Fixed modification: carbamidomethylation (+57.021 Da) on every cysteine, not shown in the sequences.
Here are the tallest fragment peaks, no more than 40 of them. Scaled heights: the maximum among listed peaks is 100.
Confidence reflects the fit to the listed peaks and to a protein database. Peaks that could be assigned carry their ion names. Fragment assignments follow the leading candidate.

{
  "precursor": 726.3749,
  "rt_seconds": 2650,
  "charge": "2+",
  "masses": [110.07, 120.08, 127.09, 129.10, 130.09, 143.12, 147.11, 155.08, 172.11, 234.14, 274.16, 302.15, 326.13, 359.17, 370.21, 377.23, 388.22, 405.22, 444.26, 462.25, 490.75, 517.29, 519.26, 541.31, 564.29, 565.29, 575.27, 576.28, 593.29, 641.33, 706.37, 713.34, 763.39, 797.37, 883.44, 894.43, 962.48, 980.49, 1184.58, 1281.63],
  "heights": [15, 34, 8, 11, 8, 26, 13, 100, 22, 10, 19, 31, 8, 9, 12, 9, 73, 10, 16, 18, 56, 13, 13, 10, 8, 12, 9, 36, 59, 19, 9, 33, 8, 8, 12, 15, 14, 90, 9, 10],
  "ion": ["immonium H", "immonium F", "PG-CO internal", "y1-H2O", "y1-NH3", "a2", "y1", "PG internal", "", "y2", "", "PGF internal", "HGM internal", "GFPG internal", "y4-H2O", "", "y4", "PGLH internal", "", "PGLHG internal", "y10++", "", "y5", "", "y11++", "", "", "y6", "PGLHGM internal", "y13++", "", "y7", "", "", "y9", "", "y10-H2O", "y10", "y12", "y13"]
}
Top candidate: GLPGFPGLHGMPGSK (very strong)
Formula: C66H102N18O17S
Matched intensity: 83%
Bonds covered: 11 of 14

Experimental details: Experimental condition: run type: standard. Fragmentation technique: HCD. Origin: chemical peptide synthesis.